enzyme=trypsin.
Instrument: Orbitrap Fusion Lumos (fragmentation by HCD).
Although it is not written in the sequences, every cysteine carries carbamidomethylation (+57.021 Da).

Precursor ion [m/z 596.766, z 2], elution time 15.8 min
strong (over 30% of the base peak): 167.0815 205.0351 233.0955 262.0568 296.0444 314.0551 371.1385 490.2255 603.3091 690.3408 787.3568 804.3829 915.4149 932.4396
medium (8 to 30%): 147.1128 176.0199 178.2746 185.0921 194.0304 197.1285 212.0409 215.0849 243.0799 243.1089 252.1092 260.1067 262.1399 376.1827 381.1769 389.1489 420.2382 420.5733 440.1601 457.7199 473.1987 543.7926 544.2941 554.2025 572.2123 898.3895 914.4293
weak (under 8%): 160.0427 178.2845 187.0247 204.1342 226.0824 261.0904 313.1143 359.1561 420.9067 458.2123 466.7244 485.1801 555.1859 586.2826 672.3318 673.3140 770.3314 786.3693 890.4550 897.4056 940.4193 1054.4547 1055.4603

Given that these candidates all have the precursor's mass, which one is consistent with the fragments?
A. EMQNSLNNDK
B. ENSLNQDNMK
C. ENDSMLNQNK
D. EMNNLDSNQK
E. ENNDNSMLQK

Option A, EMQNSLNNDK. How many b and y ions does each candidate match? 11 for A, 1 for B, 1 for C, 4 for D and 1 for E.

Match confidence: 99%
Fragment assignments:
- 147.1128: y1
- 233.0955: a2
- 243.0799: b2-18
- 243.1089: int. QN
- 260.1067: int. MQ
- 261.0904: b2
- 262.1399: y2
- 359.1561: y3-17
- 371.1385: b3-18
- 376.1827: y3
- 389.1489: b3
- 457.7199: y8-18^2
- 458.2123: y8-17^2
- 466.7244: y8^2
- 473.1987: y4-17
- 485.1801: b4-18
- 490.2255: y4
- 572.2123: b5-18
- 586.2826: y5-17
- 603.3091: y5
- 672.3318: y6-18
- 673.3140: y6-17
- 690.3408: y6
- 786.3693: y7-18
- 787.3568: y7-17
- 804.3829: y7
- 914.4293: y8-18
- 915.4149: y8-17
- 932.4396: y8